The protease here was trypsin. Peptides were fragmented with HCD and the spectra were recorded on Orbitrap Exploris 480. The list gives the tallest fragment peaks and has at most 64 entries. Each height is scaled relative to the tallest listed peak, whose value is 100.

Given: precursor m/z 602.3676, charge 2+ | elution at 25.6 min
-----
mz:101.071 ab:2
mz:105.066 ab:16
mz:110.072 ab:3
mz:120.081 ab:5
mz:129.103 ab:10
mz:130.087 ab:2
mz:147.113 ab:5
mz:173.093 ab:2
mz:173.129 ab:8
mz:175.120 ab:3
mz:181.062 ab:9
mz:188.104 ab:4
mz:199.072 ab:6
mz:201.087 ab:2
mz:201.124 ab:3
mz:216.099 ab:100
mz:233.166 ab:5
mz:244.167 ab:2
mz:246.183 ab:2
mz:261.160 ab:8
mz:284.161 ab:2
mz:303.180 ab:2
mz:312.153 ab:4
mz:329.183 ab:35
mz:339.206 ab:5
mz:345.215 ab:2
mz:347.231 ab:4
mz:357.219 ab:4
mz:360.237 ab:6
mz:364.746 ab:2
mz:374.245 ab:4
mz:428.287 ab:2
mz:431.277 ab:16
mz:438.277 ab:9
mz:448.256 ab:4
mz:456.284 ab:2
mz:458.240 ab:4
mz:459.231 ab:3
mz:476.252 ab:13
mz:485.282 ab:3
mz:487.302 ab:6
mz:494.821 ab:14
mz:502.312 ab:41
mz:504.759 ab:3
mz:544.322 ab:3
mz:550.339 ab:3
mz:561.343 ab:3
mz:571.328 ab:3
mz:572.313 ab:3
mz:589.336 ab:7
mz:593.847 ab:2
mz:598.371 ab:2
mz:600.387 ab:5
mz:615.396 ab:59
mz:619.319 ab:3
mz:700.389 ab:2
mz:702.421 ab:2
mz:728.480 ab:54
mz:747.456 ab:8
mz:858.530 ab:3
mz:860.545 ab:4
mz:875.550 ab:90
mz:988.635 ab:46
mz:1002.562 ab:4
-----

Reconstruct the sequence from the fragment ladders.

Neutral precursor mass: 1202.721 Da, from m/z 602.3676 at charge 2+.

y ions, from the C-terminus, starting at water plus a proton (19.018):
y1 147.113: +128.095 = K
y3 360.237: +213.124 = a gap that could be G + R, or N + V
y4 431.277: +71.040 = A
y5 502.312: +71.035 = A
y6 615.396: +113.084 = L/I
y7 728.480: +113.084 = L/I
y8 875.550: +147.070 = F
y9 988.635: +113.085 = L/I
The whole peptide (MH+) lies 215.09 above the last y ion, matching a gap that could be N + T, or Q + S

The b series goes from the N-terminus, and its starting value is a proton (1.007):
b2 216.099: +215.092 = a gap that could be N + T, or Q + S
b3 329.183: +113.084 = L/I
b4 476.252: +147.069 = F
b5 589.336: +113.084 = L/I
b6 702.421: +113.085 = L/I

That gives {215.092}LFLLAA{213.124}K; these steps do not settle the rest. L stands for leucine or isoleucine, which have the same mass.

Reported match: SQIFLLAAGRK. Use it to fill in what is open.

- SQ: calculated 215.091, observed 215.092
- GR: calculated 213.123, observed 213.124
Peptide mass: 1202.714 Da (calculated).

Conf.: 0.99
Assigned peaks: 101.07: imm(Q) | 120.08: imm(F) | 129.10: y1-H2O | 130.09: y1-NH3 | 147.11: y1 | 188.10: a2 | 199.07: b2-NH3 | 216.10: b2 | 233.17: internal IF-CO | 261.16: internal IF | 312.15: b3-NH3 | 329.18: b3 | 360.24: y3 | 364.75: y7++ | 374.25: internal IFL | 431.28: y4 | 438.28: y8++ | 448.26: a4 | 458.24: b4-H2O | 476.25: b4 | 485.28: y5-NH3 | 494.82: y9++ | 502.31: y5 | 550.34: y10-NH3++ | 561.34: a5 | 571.33: b5-H2O | 572.31: b5-NH3 | 589.34: b5 | 593.85: precursor-NH3++ | 598.37: y6-NH3 | 615.40: y6 | 702.42: b6 | 728.48: y7 | 858.53: y8-NH3 | 875.55: y8 | 988.64: y9